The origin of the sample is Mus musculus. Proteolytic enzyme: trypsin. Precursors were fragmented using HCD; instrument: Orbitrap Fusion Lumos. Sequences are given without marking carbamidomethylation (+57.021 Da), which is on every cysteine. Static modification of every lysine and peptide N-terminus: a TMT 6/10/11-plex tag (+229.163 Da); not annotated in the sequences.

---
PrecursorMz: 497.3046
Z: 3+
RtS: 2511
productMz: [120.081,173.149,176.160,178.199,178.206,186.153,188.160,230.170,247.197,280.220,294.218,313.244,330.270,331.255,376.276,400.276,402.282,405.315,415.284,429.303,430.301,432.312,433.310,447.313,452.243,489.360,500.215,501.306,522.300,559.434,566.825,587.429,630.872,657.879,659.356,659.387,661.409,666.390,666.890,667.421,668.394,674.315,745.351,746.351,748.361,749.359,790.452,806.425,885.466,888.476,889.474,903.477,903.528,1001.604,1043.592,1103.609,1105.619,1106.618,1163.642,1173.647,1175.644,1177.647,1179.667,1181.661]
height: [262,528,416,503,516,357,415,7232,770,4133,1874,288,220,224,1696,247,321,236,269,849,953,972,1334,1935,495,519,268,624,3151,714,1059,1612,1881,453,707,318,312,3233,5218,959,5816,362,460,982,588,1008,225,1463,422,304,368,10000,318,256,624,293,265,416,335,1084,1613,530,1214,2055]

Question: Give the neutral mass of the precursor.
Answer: 1488.892 Da, found by subtracting 1.00728 from the m/z and multiplying the difference by 3.

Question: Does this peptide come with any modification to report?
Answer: Yes - oxidation on M4.

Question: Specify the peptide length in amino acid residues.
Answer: 7 residues in total.

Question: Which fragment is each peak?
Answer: 376.276: y_1 +K | 447.313: y_2 +A | 806.425: y_5 +PM[Oxidation]D | 903.477: y_6 +P | 452.243: y_6^2+ | 587.429: b_1 +K | 294.218: b_1^2+ | 1043.592: b_5 | 522.300: b_5^2+ | 429.303: y_2-H2O | 885.466: y_6-H2O | 559.434: a_1 | 230.170: intact tag

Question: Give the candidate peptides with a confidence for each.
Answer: KPPM[Oxidation]DAK, probability 0.90